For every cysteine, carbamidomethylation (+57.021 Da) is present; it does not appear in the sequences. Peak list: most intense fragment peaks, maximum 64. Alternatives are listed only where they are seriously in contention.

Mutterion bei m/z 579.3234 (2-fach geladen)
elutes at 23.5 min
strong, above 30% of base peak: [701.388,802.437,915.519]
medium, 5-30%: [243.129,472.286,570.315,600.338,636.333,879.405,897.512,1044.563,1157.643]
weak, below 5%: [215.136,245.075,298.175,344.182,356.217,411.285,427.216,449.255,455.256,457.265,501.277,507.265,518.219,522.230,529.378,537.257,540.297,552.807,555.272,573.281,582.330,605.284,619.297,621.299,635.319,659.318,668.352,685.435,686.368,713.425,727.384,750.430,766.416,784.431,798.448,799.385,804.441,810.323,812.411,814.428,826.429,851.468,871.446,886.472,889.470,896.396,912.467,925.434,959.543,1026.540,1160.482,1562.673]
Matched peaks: 472.286 y4+, 600.338 y5+, 701.388 y6+, 802.437 y7+, 915.519 y8+, 1044.563 y9+, 243.129 b2+, 356.217 b3+, 457.265 b4+, 686.368 b6+, 455.256 y4-NH3+, 582.330 y5-H2O+, 784.431 y7-H2O+, 897.512 y8-H2O+, 449.255 y8-H2O++, 1026.540 y9-H2O+, 540.297 b5-H2O+, 668.352 b6-H2O+, 215.136 a2+, 570.315 precursor-H2O++, 1157.643 precursor+, 298.175 int(PLS), 344.182 int(ELT)
ID: IELTTQPLSR 99%
Elemental formula: C50H88N14O17
Intensity explained: 79%
Backbone bonds with an ion: 6 of 9
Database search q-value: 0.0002
From protein: Flavin-containing monooxygenase (PDIGIT_LOCUS897, A0A9W4U2Z8)
Location: 360-369
Protein's organism: Periconia digitata
Stretches of unproven order: P7-R10

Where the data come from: This sample is of Periconia digitata origin. Recorded for this sample: strain: Y3 (CNCM I-4278); material: mycelium. The proteins underwent trypsin digestion. Instrument of acquisition: timsTOF Pro.